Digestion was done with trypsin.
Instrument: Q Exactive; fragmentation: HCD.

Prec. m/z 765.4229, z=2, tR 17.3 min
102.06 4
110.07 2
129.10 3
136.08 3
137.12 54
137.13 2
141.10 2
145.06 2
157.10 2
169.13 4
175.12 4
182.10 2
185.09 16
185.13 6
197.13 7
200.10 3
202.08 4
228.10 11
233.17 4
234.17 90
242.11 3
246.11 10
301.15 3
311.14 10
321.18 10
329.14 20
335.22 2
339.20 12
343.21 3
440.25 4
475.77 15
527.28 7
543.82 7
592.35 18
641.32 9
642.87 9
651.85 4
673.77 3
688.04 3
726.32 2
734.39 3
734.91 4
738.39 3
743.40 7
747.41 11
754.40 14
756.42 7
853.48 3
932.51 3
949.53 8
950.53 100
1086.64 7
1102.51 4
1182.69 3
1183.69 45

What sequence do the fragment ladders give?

The precursor is at m/z 765.4229, its charge is 2+, and its neutral mass is 1528.831 Da.

y series, read from the C-terminus, beginning at water plus a proton (19.018):
y1 185.13: +166.11 = R(+10.01)
y3 339.20: +154.07 = a mass that would fit G + P
y4 440.25: +101.05 = T
y5 527.28: +87.03 = S
y6 641.32: +114.04 = N
y7 754.40: +113.08 = L/I
y8 853.48: +99.08 = V
y9 950.53: +97.05 = P
y10 1086.64: +136.11 = K(+8.01)
y11 1183.69: +97.05 = P
How far from the last y ion to MH+? 346.15 = unidentified residues

The b ladder begins at 1.007 (a proton) and is read from the N-terminus:
b2 145.06: +144.05 = a mass that would fit G + S
b3 246.11: +101.05 = T

The complement of y 1183.69 lies 101.05 from b 246.11: T

These steps get as far as <144.05>TTPK(+8.01)PVLNST<154.07>R(+10.01), leaving the gaps open. Leu and Ile weigh the same, so both are written L.

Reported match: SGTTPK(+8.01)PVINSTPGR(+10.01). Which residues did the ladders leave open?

SG weighs 144.053, for the gap of 144.05.
PG weighs 154.074, for the gap of 154.07.
Total: 1528.833 Da calculated, 1528.831 Da from the precursor.

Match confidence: firm
Marked peaks: b2 at 145.06 | int(PV-CO) at 169.13 | y1 at 185.13 | int(PV) at 197.13 | int(NS) at 202.08 | b3-H2O at 228.10 | int(PK(+8.01)) at 234.17 | b3 at 246.11 | b4-H2O at 329.14 | int(TPK(+8.01)) at 335.22 | y3 at 339.20 | y4 at 440.25 | y9^2 at 475.77 | y5 at 527.28 | y10^2 at 543.82 | y11^2 at 592.35 | y6 at 641.32 | y12^2 at 642.87 | y7 at 754.40 | prec-H2O^2 at 756.42 | y8 at 853.48 | y9-H2O at 932.51 | y9 at 950.53 | y10 at 1086.64 | y11 at 1183.69